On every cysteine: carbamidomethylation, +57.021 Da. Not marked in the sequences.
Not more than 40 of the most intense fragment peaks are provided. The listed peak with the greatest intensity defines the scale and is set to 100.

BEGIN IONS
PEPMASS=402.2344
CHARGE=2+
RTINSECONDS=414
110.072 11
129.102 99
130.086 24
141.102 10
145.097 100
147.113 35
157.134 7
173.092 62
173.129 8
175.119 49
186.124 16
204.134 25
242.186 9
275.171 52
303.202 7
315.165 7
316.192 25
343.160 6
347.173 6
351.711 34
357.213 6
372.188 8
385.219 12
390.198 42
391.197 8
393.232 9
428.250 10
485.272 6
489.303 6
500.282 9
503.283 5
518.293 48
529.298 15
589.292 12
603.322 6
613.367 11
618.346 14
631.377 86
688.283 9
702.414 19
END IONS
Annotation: 147.113 -> y1 +K, 204.134 -> y2 +G, 275.171 -> y3 +A, 390.198 -> y4 +D, 518.293 -> y5 +K, 631.377 -> y6 +L, 316.192 -> y6++, 702.414 -> y7 +A, 351.711 -> y7++, 173.092 -> b2 +TA, 529.298 -> b5 +LKD, 129.102 -> y1-H2O, 130.086 -> y1-NH3, 186.124 -> y2-H2O, 372.188 -> y4-H2O, 500.282 -> y5-H2O, 613.367 -> y6-H2O, 145.097 -> a2, 393.232 -> precursor-H2O++, 242.186 -> internal-LK, 315.165 -> internal-KDA, 357.213 -> internal-LKD, 428.250 -> internal-ALKD
Matches:
#1 TALKDAGK - 99%
PTMs: none
Molecular formula: C34H62N10O12
Calculated monoisotopic mass: 802.4549 Da
Error: -0.8 ppm
Cleavages seen: 7 of 7
Protein match: Translationally-controlled tumor protein homolog (A0A0F7SIL0)
Location: 96-103
Taxon: Phaffia rhodozyma
Precursor neutral mass: 802.454 Da

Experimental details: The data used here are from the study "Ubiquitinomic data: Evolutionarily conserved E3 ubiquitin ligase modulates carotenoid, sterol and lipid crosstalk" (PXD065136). Origin (species): Phaffia rhodozyma. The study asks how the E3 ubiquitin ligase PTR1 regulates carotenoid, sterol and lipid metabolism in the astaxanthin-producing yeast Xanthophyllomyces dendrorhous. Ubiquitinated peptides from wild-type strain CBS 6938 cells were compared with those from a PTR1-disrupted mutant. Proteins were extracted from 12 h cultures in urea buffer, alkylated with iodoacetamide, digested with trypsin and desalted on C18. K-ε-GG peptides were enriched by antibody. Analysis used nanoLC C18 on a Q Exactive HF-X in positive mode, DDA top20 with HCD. Recorded for this sample: strain: CBS 6938; genotype: wild type; material: cells; time: 12 h culture; extract: K-ε-GG ubiquitin remnant peptide enrichment. The peptides come from proteins digested with trypsin. How were the spectra acquired? On Q Exactive HF-X, using HCD.